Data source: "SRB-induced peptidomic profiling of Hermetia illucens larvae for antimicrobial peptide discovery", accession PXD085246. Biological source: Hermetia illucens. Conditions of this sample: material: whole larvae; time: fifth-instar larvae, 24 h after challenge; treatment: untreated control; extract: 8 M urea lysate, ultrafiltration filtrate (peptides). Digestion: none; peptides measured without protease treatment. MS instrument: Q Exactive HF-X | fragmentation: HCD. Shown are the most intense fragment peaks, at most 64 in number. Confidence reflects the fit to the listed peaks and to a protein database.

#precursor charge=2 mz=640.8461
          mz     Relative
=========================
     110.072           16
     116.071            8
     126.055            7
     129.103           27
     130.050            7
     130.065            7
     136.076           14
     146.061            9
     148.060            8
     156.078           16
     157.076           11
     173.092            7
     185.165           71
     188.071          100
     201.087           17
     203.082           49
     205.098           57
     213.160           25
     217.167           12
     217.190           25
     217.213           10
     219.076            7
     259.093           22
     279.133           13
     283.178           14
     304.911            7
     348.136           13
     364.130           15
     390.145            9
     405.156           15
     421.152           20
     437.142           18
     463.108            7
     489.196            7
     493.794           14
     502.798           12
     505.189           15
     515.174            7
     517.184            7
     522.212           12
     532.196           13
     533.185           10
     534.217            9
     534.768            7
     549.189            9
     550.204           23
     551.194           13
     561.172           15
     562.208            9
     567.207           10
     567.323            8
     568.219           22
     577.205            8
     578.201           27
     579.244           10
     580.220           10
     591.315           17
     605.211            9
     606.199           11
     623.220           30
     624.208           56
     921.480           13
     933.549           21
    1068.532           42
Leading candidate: VIYTRATKAEE
Certainty: almost certain, 99%
Also possible: none
Mods: none | Calculated mass: 1279.6772 Da | Share of listed intensity explained: 25% | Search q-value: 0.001 | Protein match: 40S ribosomal protein S25 (HERILL_LOCUS15778, A0A7R8Z2E4) | Organism: Hermetia illucens | Measured neutral mass: 1279.678 Da
Matched peaks:
185.165,a2
1068.532,y9
213.160,b2
259.093,y2-H2O
933.549,b8
591.315,y10 2+
136.076,imm(Y)
493.794,b9-H2O 2+
348.136,y3
502.798,b9 2+
148.060,y1
567.323,b10 2+
534.768,y9 2+
130.050,y1-H2O